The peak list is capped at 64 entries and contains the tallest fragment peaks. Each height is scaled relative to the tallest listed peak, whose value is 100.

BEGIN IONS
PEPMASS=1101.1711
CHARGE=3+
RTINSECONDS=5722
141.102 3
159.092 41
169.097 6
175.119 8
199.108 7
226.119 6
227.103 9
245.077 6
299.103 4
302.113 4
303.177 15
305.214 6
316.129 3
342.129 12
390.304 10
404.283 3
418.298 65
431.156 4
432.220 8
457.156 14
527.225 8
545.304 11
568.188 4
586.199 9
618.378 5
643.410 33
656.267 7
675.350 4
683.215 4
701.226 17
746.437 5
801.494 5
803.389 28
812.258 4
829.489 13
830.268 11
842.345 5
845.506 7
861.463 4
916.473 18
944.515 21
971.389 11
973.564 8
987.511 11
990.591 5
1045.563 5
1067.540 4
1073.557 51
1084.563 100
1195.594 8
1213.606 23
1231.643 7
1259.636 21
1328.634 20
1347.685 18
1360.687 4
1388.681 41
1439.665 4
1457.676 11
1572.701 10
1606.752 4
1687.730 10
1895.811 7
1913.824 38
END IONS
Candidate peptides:
  (+304.21)-LPQWDEWEPEDDEDEPALEELEQR | 0.99
Mods: a TMTpro tag on the N-terminus
Chemical formula: C138[13C]7H210N32[15N]2O54
Precursor mass error: +0.2 ppm
Intensity explained: 88%
Bonds covered: 20 of 23
From protein: ADP-ribosylation factor like GTPase 10 (Arl10, A0A8I6AS90)
Order not fixed by the main ion series: P2-Q3, P9-E10
Annotated peaks: PA-CO internal 141.102 | imm. W 159.092 | PA internal 169.097 | y1 175.119 | EP-CO internal 199.108 | PQ internal 226.119 | EP internal 227.103 | DE internal 245.077 | WD internal 302.113 | y2 303.177 | whole tag 305.214 | EW internal 316.129 | PED internal 342.129 | a1 390.304 | b1 418.298 | WDE internal 431.156 | y3 432.220 | PEDD internal 457.156 | PQWD internal 527.225 | y4 545.304 | PEDDE internal 586.199 | b3 643.410 | PQWDE internal 656.267 | PEDDED internal 701.226 | a4 801.494 | y6 803.389 | b4 829.489 | PQWDEW internal 842.345 | y7 916.473 | b5 944.515 | y8 987.511 | a6 1045.563 | y9-NH3 1067.540 | b6 1073.557 | y9 1084.563 | y10-H2O 1195.594 | y10 1213.606 | a7 1231.643 | b7 1259.636 | y11 1328.634 | a8 1360.687 | b8 1388.681 | y12-H2O 1439.665 | y12 1457.676 | y13 1572.701 | y14 1687.730 | y16-H2O 1895.811 | y16 1913.824

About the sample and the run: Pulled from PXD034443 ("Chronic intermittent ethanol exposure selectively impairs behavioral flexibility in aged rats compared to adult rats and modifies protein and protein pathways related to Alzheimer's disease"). The sample was sourced from Rattus norvegicus. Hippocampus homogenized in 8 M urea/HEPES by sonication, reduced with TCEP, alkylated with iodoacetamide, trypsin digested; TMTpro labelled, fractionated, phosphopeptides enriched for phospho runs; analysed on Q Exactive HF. Experimental condition: material: hippocampus; time: aged (70 weeks old at start); tmt mix: ethanol gavage and water gavage rats; fraction: 9. The protein sample was treated with trypsin for digestion. The peptides were measured on Q Exactive HF.